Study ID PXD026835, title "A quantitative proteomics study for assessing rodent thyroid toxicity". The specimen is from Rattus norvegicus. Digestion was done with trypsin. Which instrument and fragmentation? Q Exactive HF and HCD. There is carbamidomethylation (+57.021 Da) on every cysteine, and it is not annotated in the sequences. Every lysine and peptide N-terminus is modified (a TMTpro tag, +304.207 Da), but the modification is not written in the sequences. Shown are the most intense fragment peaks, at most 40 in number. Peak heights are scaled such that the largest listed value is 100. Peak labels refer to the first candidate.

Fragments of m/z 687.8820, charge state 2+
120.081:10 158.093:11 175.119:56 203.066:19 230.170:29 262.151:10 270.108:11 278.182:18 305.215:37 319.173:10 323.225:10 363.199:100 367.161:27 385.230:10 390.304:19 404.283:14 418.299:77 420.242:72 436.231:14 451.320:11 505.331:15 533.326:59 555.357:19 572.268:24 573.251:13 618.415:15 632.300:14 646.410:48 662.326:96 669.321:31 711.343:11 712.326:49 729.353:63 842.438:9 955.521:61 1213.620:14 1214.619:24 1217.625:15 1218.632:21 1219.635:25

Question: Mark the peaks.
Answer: 175.119 = y1 +R, 262.151 = y2 +S, 363.199 = y3 +T, 632.300 = y6 +PGD, 729.353 = y7 +P, 842.438 = y8 +L, 955.521 = y9 +L, 420.242 = b1 +D, 533.326 = b2 +L, 646.410 = b3 +L, 158.093 = y1-17, 711.343 = y7-18, 712.326 = y7-17, 505.331 = a2, 618.415 = a3, 270.108 = internal PGD, 367.161 = internal PPGD, 305.215 = cleaved tag

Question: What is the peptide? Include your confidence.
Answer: DLLPPGDTSR (confidence 99%)

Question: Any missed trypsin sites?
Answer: No, none.

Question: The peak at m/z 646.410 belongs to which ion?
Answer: The ion b3 accounts for m/z 646.410: the first 3 residues (DLL), charge 1+.

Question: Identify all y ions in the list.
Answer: y1, y2, y3, y6, y7, y8 and y9.